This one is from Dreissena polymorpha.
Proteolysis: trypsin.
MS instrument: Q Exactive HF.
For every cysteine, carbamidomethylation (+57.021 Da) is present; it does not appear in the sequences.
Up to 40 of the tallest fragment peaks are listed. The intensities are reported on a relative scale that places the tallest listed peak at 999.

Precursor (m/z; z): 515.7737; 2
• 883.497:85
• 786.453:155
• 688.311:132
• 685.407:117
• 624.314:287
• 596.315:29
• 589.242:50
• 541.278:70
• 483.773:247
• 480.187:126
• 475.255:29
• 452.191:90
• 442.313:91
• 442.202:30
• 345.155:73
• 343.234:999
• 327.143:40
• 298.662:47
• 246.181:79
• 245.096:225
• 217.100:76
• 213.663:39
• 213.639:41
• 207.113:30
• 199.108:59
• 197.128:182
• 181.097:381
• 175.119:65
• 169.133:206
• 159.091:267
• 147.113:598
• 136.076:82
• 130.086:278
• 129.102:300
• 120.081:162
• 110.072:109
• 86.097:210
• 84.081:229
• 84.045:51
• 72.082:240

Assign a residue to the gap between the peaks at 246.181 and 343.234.
With a residue mass of 97.053, proline (P) matches the gap of 97.053.

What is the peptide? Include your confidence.
M(ox)PTGWVPVK
ID confidence: 0.99
Could also be: nothing close

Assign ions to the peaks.
72.08 → imm. V
84.08 → imm. K-NH3
129.10 → y1-H2O+
130.09 → y1-NH3+
147.11 → y1+
159.09 → imm. W
169.13 → internal-VP-CO
181.10 → b2-CH4SO+
197.13 → internal-VP
199.11 → internal-PT
217.10 → a2+
245.10 → b2+
246.18 → y2+
327.14 → internal-TGW-H2O
343.23 → y3+
345.16 → internal-TGW
483.77 → parent-CH4SO++
541.28 → internal-PTGWV
589.24 → b5+
624.31 → b6-CH4SO+
685.41 → y6+
688.31 → b6+
786.45 → y7+
883.50 → y8+

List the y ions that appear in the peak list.
y1, y2, y3, y6, y7 and y8.

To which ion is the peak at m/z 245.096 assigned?
The m/z 245.096 peak is b2+, meaning the first 2 residues (MP), charge 1+.